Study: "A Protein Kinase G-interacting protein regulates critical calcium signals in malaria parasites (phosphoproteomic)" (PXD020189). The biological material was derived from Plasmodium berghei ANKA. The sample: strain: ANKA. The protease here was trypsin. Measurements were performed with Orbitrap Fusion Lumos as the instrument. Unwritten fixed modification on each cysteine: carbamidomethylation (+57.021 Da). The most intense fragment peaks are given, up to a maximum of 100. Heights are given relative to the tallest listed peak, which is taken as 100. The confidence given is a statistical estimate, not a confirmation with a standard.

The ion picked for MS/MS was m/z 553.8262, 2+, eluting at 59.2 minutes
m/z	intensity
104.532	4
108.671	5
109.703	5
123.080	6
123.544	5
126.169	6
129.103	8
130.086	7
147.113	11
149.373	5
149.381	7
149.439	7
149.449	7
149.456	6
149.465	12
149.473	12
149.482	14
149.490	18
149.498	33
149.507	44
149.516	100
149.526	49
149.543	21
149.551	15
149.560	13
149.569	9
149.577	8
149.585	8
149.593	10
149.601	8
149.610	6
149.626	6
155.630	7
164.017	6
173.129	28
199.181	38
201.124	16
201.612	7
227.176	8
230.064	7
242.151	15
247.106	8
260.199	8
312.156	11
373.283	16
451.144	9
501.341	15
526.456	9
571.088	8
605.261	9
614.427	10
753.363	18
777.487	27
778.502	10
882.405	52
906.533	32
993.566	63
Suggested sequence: ISEYIQILK
Probability: 99%
Also possible: -
Formula: C52H87N11O15 | Monoisotopic mass: 1105.6383 Da | Precursor mass error: -0.4 ppm | Cleavages seen: 8 of 8 | Species: Plasmodium berghei | Measured neutral mass: 1105.638 Da | Stretches of unproven order: none
Annotated peaks: y8 = 993.566, y7 = 906.533, a2 = 173.129, y6 = 777.487, y3 = 373.283, b2 = 201.124, y4 = 501.341, b3-H2O = 312.156, y1 = 147.113, y5 = 614.427, y1-H2O = 129.103, y2 = 260.199, y1-NH3 = 130.086